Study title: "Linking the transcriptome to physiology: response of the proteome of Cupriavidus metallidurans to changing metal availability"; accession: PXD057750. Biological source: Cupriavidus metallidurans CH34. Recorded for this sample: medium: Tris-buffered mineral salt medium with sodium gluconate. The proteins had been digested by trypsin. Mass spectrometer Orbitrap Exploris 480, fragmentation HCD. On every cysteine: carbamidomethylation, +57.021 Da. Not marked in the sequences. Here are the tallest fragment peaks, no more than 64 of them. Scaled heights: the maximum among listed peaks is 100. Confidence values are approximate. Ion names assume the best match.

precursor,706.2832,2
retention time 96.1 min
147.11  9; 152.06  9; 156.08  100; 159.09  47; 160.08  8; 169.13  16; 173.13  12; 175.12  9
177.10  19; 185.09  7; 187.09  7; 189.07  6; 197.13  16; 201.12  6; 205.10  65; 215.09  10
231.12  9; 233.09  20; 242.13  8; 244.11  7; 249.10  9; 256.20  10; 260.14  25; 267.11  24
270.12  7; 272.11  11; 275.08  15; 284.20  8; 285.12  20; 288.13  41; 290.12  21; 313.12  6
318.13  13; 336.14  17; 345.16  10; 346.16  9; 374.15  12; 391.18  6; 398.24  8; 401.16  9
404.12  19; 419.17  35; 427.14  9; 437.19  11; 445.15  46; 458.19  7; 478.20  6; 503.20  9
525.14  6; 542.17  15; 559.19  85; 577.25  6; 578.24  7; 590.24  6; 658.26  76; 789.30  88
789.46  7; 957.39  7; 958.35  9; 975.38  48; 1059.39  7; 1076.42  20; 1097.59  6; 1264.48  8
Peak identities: y1 = 156.08 | immonium W = 159.09 | a2 = 177.10 | b2-H2O = 187.09 | int. GM = 189.07 | b2 = 205.10 | int. MT-H2O = 215.09 | int. MV = 231.12 | int. MT = 233.09 | int. TW-CO = 260.14 | y2-H2O = 267.11 | int. TW-H2O = 270.12 | int. GMT-H2O = 272.11 | int. NC = 275.08 | y2 = 285.12 | int. TW = 288.13 | int. GMT = 290.12 | b3-H2O = 318.13 | b3 = 336.14 | int. MVN = 345.16 | int. VNC = 374.15 | int. NCE = 404.12 | b4-H2O = 419.17 | y3-H2O = 427.14 | b4 = 437.19 | y3 = 445.15 | int. VNCE = 503.20 | y4-NH3 = 542.17 | y4 = 559.19 | y5 = 658.26 | y6 = 789.30 | y7-NH3 = 958.35 | y7 = 975.38 | y8-NH3 = 1059.39 | y8 = 1076.42 | y10 = 1264.48
Ranked matches: {"FGMTWMVNCEH": 0.99}
Precursor error: -0.0 ppm
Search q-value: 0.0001
Measured neutral mass: 1410.552 Da
Residues the ladder does not order: none